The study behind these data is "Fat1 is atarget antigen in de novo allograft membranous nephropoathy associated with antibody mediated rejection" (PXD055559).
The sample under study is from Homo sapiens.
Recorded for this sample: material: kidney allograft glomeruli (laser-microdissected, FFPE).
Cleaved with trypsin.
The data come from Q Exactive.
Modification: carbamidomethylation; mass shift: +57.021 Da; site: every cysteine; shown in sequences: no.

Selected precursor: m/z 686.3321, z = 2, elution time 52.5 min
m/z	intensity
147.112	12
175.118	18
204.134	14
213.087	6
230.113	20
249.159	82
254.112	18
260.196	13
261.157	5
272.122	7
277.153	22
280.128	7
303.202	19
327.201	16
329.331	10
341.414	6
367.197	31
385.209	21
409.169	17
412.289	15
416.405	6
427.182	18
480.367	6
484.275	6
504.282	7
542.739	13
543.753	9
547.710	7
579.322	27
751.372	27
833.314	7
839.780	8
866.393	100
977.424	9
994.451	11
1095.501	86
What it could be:
- YITQS[Formyl]GDYQLR [high, 90%]
Molecular formula: C60H90N16O21
Monoisotopic mass: 1370.6466 Da
Precursor mass error: +2.2 ppm
Explained intensity: 57%
Backbone bonds with an ion: 6 of 10
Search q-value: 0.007
From protein: AP-1 complex subunit mu-2 (AP1M2, Q9Y6Q5)
Taxon: Homo sapiens
Observed mass: 1370.650 Da
Residues whose order the peaks leave open: Y1-I2, G6-D7, Y8-L10
Assigned peaks:
ion	m/z
y1	175.118
internal TQ	230.113
a2	249.159
b2	277.153
y4	579.322
y6	751.372
y7	866.393
y8-NH3	977.424
y8	994.451
y9	1095.501